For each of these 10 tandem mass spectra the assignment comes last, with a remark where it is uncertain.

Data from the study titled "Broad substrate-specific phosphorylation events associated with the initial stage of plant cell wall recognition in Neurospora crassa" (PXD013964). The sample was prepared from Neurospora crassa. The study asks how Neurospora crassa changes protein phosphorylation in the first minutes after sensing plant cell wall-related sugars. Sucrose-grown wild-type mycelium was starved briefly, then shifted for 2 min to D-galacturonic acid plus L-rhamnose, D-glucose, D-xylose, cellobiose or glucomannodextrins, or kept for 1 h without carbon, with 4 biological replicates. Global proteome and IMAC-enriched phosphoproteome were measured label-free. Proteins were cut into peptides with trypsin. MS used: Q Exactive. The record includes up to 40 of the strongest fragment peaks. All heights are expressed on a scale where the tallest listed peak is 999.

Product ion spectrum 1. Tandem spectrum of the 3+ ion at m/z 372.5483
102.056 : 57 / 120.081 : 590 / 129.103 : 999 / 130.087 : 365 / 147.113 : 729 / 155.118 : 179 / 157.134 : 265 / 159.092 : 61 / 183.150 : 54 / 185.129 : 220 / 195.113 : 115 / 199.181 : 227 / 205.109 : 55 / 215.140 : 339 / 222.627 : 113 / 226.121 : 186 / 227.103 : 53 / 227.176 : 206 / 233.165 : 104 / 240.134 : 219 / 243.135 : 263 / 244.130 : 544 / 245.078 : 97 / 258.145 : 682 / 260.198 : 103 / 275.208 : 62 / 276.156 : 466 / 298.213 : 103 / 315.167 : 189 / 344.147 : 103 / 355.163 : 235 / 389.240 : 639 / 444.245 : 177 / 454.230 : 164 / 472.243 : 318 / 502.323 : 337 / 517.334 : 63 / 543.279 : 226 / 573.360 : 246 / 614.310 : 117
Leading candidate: KDEVAALLEK (99%)
Fragment ions:
- E immonium, 102.056
- y1-H2O, 129.103
- y1-NH3, 130.087
- y1, 147.113
- internal-AL-CO, 157.134
- internal-AL, 185.129
- internal-LL-CO, 199.181
- internal-LE-CO, 215.140
- b2-H2O, 226.121
- b2-NH3, 227.103
- internal-LL, 227.176
- internal-LE, 243.135
- b2, 244.130
- internal-DE, 245.078
- y2-H2O, 258.145
- y2, 276.156
- internal-ALL, 298.213
- internal-DEV, 344.147
- b3-H2O, 355.163
- y3, 389.240
- a4, 444.245
- b4-H2O, 454.230
- b4, 472.243
- y4, 502.323
- b5, 543.279
- y5, 573.360
- b6, 614.310

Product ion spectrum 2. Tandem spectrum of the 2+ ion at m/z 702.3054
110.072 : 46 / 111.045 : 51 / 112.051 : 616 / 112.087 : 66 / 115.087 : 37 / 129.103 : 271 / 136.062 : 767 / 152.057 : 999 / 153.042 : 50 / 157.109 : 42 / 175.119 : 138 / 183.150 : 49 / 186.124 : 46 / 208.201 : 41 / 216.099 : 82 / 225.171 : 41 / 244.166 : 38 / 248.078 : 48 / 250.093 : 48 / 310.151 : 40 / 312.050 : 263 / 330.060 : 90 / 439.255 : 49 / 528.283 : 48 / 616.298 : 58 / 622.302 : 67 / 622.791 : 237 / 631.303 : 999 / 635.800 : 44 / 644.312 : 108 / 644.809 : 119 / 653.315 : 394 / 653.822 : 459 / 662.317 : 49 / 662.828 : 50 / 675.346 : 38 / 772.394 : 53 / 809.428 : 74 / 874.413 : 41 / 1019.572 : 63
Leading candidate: RIEEQSMS(+79.97)TSR (40%) / RIEEQSMSTS(+79.97)R (20%) / RIEEQSMST(+79.97)SR (15%) / RIEEQS(+79.97)MSTSR (10%)
The fragments leave the site open.
Fragment ions (first sequence):
- R-NH3 immonium, 112.087
- y1-H2O, 157.109
- y1, 175.119
- b4, 528.283
- p-H3PO4^2, 653.315
- p-H3PO4^2 iso1, 653.822
- b7, 874.413

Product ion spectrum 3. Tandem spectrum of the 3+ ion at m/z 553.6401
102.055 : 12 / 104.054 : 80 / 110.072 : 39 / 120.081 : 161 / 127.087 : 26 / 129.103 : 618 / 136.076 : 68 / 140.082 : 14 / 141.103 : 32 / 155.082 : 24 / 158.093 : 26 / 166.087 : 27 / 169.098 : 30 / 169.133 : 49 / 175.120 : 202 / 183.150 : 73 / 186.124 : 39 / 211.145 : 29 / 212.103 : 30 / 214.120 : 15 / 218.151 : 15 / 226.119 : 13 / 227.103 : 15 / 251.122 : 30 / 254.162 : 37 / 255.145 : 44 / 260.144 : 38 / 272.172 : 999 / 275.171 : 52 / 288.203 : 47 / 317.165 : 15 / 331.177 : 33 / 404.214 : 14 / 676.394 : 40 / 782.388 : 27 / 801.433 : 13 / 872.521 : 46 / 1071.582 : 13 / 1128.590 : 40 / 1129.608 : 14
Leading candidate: MKGPGFSLNLVKDPR (90%)
Fragment ions:
- M immonium, 104.054
- F immonium, 120.081
- internal-GP-CO, 127.087
- internal-GP, 155.082
- y1-NH3, 158.093
- y1, 175.120
- internal-KG, 186.124
- internal-GPG, 212.103
- y2-H2O, 254.162
- y2-NH3, 255.145
- b2, 260.144
- y2, 272.172
- b3, 317.165

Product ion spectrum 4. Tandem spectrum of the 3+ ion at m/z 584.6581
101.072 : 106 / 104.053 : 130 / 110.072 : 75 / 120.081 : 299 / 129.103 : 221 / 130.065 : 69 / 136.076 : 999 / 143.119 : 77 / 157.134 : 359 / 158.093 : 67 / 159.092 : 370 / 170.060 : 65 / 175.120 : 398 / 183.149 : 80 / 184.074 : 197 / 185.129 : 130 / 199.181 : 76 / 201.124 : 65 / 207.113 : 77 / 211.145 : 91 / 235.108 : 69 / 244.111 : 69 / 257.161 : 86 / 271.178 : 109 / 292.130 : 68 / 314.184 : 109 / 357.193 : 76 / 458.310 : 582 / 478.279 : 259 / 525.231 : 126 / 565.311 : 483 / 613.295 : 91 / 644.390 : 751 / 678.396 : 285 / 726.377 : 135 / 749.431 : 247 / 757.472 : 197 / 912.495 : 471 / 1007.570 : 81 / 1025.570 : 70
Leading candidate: QFKPLMSYLWGIIR (90%)
Fragment ions:
- a1, 101.072
- M immonium, 104.053
- F immonium, 120.081
- Y immonium, 136.076
- y1-NH3, 158.093
- W immonium, 159.092
- y1, 175.120
- internal-PL-CO, 183.149
- internal-PL, 211.145
- internal-WG, 244.111
- y2-NH3, 271.178
- y5-NH3^2, 314.184
- internal-LWG, 357.193
- y4, 458.310
- y5, 644.390
- y6, 757.472
- y8, 1007.570
Likely also present: AIQGENIIYALSGFVR, charge 3, m/z 584.32; its peaks: b2 185.129, y4 478.279, y5 565.311, b6 613.295, y6 678.396, b7 726.377, y7 749.431, y8 912.495

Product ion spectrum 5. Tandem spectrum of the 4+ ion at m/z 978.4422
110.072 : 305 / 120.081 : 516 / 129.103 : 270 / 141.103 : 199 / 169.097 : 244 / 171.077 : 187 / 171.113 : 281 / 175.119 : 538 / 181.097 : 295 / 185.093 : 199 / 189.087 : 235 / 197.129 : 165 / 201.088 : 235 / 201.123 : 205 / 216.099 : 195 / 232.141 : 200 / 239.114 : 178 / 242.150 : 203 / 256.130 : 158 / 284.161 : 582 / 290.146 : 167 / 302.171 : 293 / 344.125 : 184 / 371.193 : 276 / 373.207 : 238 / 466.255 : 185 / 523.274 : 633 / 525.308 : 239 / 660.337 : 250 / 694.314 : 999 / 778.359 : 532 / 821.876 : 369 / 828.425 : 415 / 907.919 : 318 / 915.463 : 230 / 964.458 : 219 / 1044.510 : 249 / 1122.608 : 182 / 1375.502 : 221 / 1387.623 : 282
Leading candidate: TSLASGTSQADIDNSGS(+79.97)PTLLTASPAPMDESPAHGPHGR (50%) / TSLASGTS(+79.97)QADIDNSGSPTLLTASPAPMDESPAHGPHGR (15%) / TSLASGTSQADIDNS(+79.97)GSPTLLTASPAPMDESPAHGPHGR (10%) / TSLASGT(+79.97)SQADIDNSGSPTLLTASPAPMDESPAHGPHGR (5%)
The fragments leave the site open.
Fragment ions (first sequence):
- H immonium, 110.072
- internal-PA-CO, 141.103
- internal-PA, 169.097
- b2-H2O, 171.077
- y1, 175.119
- internal-SP, 185.093
- b2, 189.087
- internal-SL, 201.123
- internal-SQ, 216.099
- y2, 232.141
- internal-ASP, 256.130
- b3-H2O, 284.161
- b3, 302.171
- b4, 373.207
- y4, 466.255
- y5, 523.274
- y6, 660.337
- y13^2, 694.314
- y15^2, 778.359
- y16^2, 821.876
- y8, 828.425
- y18^2, 907.919
- y9, 915.463
- y19^2, 964.458
- y10, 1044.510
- y13, 1387.623

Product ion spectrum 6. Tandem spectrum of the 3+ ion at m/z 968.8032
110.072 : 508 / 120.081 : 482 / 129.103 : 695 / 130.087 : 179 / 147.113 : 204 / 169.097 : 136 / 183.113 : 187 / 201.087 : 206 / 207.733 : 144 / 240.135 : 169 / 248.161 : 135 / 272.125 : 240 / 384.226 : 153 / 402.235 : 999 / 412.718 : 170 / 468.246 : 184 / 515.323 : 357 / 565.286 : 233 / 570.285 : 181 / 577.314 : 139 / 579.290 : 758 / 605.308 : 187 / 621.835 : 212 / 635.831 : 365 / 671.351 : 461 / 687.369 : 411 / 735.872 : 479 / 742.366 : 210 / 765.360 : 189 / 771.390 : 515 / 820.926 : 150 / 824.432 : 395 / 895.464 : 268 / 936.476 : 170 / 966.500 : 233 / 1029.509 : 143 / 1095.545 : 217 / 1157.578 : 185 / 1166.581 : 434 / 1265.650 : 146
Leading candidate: (+42.01)-S(+79.97)VKEHHSTVGAIAEAVAEAAHGDLPGTK (95%)
Fragment ions:
- H immonium, 110.072
- y1-H2O, 129.103
- y1-NH3, 130.087
- y1, 147.113
- internal-AE, 201.087
- y2, 248.161
- internal-AEA, 272.125
- y4-H2O, 384.226
- y4, 402.235
- y8^2, 412.718
- b4-H3PO4, 468.246
- y5, 515.323
- b11-H3PO4^2, 579.290
- b5-H3PO4, 605.308
- b12-H3PO4^2, 635.831
- b13-H3PO4^2, 671.351
- y7, 687.369
- b14-H3PO4^2, 735.872
- b6-H3PO4, 742.366
- b15-H3PO4^2, 771.390
- b16-H3PO4^2, 820.926
- y8, 824.432
- y9, 895.464
- y10, 966.500
- b9-H3PO4, 1029.509
- y11, 1095.545
- b11-H3PO4, 1157.578
- y12, 1166.581
- y13, 1265.650

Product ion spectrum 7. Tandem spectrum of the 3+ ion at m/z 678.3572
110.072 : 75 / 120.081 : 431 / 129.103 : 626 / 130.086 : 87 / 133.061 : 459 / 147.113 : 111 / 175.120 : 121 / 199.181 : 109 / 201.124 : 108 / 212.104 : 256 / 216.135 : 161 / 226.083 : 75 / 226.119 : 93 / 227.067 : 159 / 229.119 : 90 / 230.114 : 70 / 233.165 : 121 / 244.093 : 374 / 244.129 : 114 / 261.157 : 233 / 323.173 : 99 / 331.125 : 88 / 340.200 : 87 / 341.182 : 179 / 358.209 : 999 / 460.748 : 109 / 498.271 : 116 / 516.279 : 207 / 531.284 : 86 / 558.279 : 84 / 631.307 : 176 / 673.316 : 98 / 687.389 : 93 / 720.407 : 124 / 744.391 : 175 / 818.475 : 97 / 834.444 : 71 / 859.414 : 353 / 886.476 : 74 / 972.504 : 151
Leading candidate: DQSKVDKFLIDLDGTPNK (99%)
Fragment ions:
- F immonium, 120.081
- y1-H2O, 129.103
- y1-NH3, 130.086
- y1, 147.113
- internal-ID-CO, 201.124
- internal-PN, 212.104
- internal-SK, 216.135
- b2-H2O, 226.083
- b2-NH3, 227.067
- internal-ID, 229.119
- b4^2, 230.114
- b2, 244.093
- y2-NH3, 244.129
- y2, 261.157
- b3, 331.125
- y3-H2O, 340.200
- y3-NH3, 341.182
- y3, 358.209
- y5-H2O, 498.271
- y5, 516.279
- b9^2, 531.284
- y6, 631.307
- b6, 673.316
- y7, 744.391
- y8, 859.414
- y16-H2O^2, 886.476
- y9, 972.504

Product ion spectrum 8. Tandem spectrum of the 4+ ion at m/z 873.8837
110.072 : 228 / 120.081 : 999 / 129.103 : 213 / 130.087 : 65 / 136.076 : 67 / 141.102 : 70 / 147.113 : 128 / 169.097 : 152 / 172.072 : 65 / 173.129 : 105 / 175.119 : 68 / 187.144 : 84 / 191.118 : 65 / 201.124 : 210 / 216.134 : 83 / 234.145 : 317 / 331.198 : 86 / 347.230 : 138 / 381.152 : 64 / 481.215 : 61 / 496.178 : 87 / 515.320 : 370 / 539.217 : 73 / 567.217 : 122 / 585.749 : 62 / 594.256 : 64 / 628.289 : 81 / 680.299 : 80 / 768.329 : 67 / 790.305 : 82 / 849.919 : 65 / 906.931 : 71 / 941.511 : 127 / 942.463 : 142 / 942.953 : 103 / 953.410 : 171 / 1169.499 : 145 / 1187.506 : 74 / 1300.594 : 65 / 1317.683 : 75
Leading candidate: GNDSVSHANAFSLLADAGDHPGS(+79.97)PPSASAS(+79.97)PALSK (50%) / GNDSVSHANAFSLLADAGDHPGS(+79.97)PPSAS(+79.97)ASPALSK (20%) / GNDSVSHANAFSLLADAGDHPGS(+79.97)PPS(+79.97)ASASPALSK (10%) / GNDSVSHANAFSLLADAGDHPGSPPSAS(+79.97)AS(+79.97)PALSK (5%)
The fragments leave the site open.
Fragment ions (first sequence):
- H immonium, 110.072
- F immonium, 120.081
- y1-H2O, 129.103
- y1-NH3, 130.087
- internal-PA-CO, 141.102
- y1, 147.113
- internal-PA, 169.097
- b2, 172.072
- y4-NH3^2, 201.124
- y2-H2O, 216.134
- y2, 234.145
- y3, 347.230
- internal-AGDH, 381.152
- y5, 515.320
- b12-NH3^2, 585.749
- b12^2, 594.256
- b8, 768.329
- b10, 953.410
- b12-H2O, 1169.499
- b12, 1187.506
- b13, 1300.594

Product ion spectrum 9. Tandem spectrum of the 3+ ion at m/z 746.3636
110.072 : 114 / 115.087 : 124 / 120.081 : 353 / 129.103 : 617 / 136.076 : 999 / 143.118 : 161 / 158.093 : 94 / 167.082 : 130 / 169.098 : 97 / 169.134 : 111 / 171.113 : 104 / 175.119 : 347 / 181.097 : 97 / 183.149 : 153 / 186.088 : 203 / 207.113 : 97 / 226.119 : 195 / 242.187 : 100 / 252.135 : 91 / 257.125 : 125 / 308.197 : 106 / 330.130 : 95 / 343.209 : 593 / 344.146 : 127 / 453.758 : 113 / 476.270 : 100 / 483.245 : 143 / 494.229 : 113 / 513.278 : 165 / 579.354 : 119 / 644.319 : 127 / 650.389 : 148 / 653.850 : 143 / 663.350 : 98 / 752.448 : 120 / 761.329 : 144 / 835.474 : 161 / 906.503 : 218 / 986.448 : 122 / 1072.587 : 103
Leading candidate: GLPPLGTIAGQAYANAMST(+79.97)PAR (35%) / GLPPLGTIAGQAYANAMS(+79.97)TPAR (20%)
The fragments leave the site open.
Fragment ions (first sequence):
- Y immonium, 136.076
- a2, 143.118
- y1-NH3, 158.093
- b2, 171.113
- y1, 175.119
- internal-AGQ, 257.125
- internal-LPP, 308.197
- y3, 343.209
- y5-H3PO4, 513.278
- internal-PPLGTI, 579.354
- y6-H3PO4, 644.319

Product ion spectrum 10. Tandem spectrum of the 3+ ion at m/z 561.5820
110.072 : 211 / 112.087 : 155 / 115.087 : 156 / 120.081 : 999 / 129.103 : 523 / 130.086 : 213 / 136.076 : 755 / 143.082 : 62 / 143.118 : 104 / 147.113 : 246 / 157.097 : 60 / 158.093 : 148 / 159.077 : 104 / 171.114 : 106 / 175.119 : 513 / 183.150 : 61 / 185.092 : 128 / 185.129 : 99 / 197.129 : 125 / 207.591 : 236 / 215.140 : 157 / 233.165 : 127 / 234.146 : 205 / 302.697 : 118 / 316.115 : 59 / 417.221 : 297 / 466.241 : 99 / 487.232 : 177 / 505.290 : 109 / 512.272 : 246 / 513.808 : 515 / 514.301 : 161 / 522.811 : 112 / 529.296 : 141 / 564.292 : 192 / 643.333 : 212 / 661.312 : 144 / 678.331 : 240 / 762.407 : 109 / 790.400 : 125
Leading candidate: AAS(+79.97)FAGIGSYNFGQGR (55%) / AASFAGIGS(+79.97)YNFGQGR (25%) / AASFAGIGSY(+79.97)NFGQGR (10%)
The fragments leave the site open.
Fragment ions (first sequence):
- R-NH3 immonium, 112.087
- a2, 115.087
- F immonium, 120.081
- Y immonium, 136.076
- b2, 143.082
- internal-GI-CO, 143.118
- y1-NH3, 158.093
- internal-GI, 171.114
- y1, 175.119
- y4, 417.221
- b6-H3PO4, 487.232
- y5, 564.292
- y6-NH3, 661.312
- y6, 678.331